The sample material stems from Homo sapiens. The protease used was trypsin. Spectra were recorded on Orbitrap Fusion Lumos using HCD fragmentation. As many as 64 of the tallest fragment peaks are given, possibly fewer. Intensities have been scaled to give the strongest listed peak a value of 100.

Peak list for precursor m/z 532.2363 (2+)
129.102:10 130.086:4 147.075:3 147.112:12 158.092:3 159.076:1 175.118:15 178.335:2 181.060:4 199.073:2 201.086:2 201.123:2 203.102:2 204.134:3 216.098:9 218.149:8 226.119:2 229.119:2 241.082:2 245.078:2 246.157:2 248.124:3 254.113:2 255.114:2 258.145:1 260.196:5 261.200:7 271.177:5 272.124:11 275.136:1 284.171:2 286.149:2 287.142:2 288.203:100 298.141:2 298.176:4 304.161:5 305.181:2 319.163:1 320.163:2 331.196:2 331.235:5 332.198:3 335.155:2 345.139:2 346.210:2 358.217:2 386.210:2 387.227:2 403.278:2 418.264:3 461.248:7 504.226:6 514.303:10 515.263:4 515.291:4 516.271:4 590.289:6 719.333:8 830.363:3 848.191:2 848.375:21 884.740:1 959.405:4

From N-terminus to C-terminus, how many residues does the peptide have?
Residues: 9.

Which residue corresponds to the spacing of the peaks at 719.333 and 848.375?
The gap is 129.042, which matches glutamate (E), residue mass 129.043.

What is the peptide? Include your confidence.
{"SQEEEGTQR": "confident, 99%"}

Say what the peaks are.
158.092 y1-NH3, 175.118 y1, 199.073 b2-NH3, 216.098 b2, 286.149 y2-NH3, 345.139 b3, 386.210 y3-H2O, 461.248 y4, 590.289 y5, 719.333 y6, 830.363 y7-H2O, 848.375 y7, 959.405 y8-NH3

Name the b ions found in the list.
b2 and b3.

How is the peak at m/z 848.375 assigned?
For m/z 848.375, the assignment is y7: the last 7 residues (EEEGTQR), charge 1+.

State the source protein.
Unconventional myosin-Vc (MYO5C, Q9NQX4), residues 1253 to 1261.

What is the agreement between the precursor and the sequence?
Calc. m/z 532.2362, error +0.3 ppm.